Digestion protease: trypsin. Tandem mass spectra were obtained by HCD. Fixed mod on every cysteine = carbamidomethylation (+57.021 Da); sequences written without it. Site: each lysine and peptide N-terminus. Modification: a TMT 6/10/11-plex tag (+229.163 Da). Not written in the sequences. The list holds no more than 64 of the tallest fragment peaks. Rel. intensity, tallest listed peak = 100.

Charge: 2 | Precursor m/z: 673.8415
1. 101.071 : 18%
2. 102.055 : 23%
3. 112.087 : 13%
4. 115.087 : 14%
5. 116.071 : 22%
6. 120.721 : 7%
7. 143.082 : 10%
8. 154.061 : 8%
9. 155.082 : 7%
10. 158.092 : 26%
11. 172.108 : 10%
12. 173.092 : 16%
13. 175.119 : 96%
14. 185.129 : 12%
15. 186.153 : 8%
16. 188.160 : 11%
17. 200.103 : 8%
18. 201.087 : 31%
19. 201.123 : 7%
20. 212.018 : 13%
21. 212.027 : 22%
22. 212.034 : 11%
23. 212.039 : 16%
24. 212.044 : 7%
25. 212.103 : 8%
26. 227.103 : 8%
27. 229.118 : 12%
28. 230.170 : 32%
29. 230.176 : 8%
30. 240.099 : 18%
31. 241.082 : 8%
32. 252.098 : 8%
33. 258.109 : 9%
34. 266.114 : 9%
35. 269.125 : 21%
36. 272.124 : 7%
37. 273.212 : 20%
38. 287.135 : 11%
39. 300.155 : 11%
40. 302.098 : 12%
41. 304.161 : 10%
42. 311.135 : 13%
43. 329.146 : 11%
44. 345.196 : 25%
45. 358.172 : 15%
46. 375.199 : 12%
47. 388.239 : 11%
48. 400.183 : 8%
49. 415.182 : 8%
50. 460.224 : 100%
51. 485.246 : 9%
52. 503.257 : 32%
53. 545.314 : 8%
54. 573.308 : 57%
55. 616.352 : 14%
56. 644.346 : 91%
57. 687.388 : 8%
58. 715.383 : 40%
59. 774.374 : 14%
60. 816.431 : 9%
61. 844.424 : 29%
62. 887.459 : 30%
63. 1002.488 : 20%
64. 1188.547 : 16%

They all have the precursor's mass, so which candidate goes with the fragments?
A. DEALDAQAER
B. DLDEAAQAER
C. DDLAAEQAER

Best fit: C

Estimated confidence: 99%
Annotated peaks:
101.071,immonium Q
102.055,immonium E
112.087,immonium R-NH3
115.087,int(AA-CO)
143.082,int(AA)
158.092,y1-NH3
172.108,int(QA-CO)
173.092,int(AE-CO)
175.119,y1
185.129,int(LA)
200.103,int(QA)
201.087,int(AE)
201.123,int(DL-CO)
229.118,int(DL)
230.170,whole tag
240.099,int(EQ-H2O)
258.109,int(EQ)
272.124,int(AAE)
287.135,y2-NH3
300.155,int(DLA)
304.161,y2
311.135,int(AEQ-H2O)
329.146,int(AEQ)
345.196,b1
358.172,y3-NH3
375.199,y3
400.183,int(AAEQ)
460.224,b2
485.246,y4-H2O
503.257,y4
545.314,a3
573.308,b3
616.352,a4
644.346,b4
687.388,a5
715.383,b5
774.374,y7
816.431,a6
844.424,b6
887.459,y8
1002.488,y9